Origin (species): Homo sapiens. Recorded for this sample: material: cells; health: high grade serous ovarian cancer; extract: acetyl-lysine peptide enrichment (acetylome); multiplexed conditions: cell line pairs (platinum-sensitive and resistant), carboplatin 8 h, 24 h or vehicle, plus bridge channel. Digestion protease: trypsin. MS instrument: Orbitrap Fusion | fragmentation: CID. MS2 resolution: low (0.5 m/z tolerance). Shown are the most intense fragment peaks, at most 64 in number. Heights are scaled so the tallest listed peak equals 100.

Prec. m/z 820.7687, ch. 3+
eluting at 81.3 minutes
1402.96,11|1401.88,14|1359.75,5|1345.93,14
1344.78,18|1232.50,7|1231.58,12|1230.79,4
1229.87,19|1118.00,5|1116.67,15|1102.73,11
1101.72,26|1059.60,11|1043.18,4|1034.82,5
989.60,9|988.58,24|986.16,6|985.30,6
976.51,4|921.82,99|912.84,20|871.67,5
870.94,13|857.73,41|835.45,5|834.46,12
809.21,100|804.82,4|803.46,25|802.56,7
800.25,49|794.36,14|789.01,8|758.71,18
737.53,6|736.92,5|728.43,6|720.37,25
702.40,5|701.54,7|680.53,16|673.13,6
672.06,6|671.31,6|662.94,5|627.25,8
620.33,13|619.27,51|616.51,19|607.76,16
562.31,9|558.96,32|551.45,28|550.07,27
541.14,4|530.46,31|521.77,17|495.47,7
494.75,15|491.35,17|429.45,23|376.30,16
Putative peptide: (+229.16)-AGVK(+42.01)MVMIQDGPQNTGADK(+229.16) (prob. 99%)
PTMs: a TMT 6/10/11-plex tag on the N-terminus, acetylation on K4 and a TMT 6/10/11-plex tag on K19; Molecular formula: C99[13C]8H180N26[15N]2O33S2; Protein: Far upstream element-binding protein 1 (FUBP1, Q96AE4); Organism: Homo sapiens
Ion assignments: 921.82 = b15²⁺, 619.27 = y4, 857.73 = b6, 558.96 = y9²⁺, 530.46 = y8²⁺, 551.45 = b8²⁺, 550.07 = y9-H2O²⁺, 1101.72 = b8, 720.37 = y5, 988.58 = b7, 429.45 = b6²⁺ or a3, 1229.87 = b9, 616.51 = y10²⁺, 758.71 = b5, 1344.78 = b10, 491.35 = y2, 376.30 = y1, 680.53 = y11²⁺, 494.75 = b7²⁺, 1116.67 = y9, 1345.93 = b10 M+1, 1401.88 = b11, 870.94 = b14²⁺, 620.33 = y4 M+1, 834.46 = y6, 1231.58 = y10, 1059.60 = y8, 1102.73 = b8 M+1, 1402.96 = b11 M+1, 989.60 = b7 M+1, 562.31 = y3, 627.25 = b4, 802.56 = y13²⁺, 701.54 = b11²⁺, 1232.50 = y10 M+1, 673.13 = b10²⁺, 835.45 = y6 M+1, 1359.75 = y11, 736.92 = y12²⁺, 976.51 = b17-H2O²⁺, 1230.79 = b9 M+1